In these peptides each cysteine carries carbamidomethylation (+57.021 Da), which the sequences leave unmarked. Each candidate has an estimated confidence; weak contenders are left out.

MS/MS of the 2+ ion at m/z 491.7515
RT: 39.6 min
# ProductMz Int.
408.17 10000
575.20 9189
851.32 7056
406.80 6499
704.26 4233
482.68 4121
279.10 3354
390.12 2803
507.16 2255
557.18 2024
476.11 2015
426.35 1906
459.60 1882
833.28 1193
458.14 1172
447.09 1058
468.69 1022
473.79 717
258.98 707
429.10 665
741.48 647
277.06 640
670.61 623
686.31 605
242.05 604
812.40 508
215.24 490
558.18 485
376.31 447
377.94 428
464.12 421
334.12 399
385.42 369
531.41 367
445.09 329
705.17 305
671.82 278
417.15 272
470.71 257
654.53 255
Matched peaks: 279.10 = y2, 408.17 = y3, 507.16 = y4, 242.05 = b2, 476.11 = b4, 575.20 = b5, 704.26 = b6, 851.32 = b7, 390.12 = y3-H2O, 458.14 = b4-H2O, 557.18 = b5-H2O, 686.31 = b6-H2O, 833.28 = b7-H2O, 482.68 = parent-H2O++, 705.17 = b6 iso1
Top hit: LQSFVEM(+15.99)L, 99%
Modified residues: oxidation on M7; Molecular formula: C44H71N9O14S; Monoisotopic mass: 981.4841 Da; Error: +4.4 ppm; Bond coverage: 5 of 7; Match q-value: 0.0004

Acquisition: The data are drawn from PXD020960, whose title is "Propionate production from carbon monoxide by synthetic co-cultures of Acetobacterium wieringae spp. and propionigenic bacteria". Organisms in this study: Acetobacterium wieringae and Anaerotignum neopropionicum DSM 3847. The sample: strain: Acetobacterium wieringae strain JM + Anaerotignum neopropionicum DSM 3847; material: cell pellet; treatment: carbon monoxide with 20 mM acetate; medium: basal medium with 1 mM formate, 0.1 g/L yeast extract, 20 mM acetate, CO/N2/CO2 (50:30:20) headspace; time: day 15; extract: SDS lysate, in-gel trypsin digest; fraction: gel slice 2. Peptides were generated by digestion with trypsin. Acquisition details: instrument LTQ Orbitrap, fragmentation CID. The fragment scans are low resolution (about ±0.5 m/z).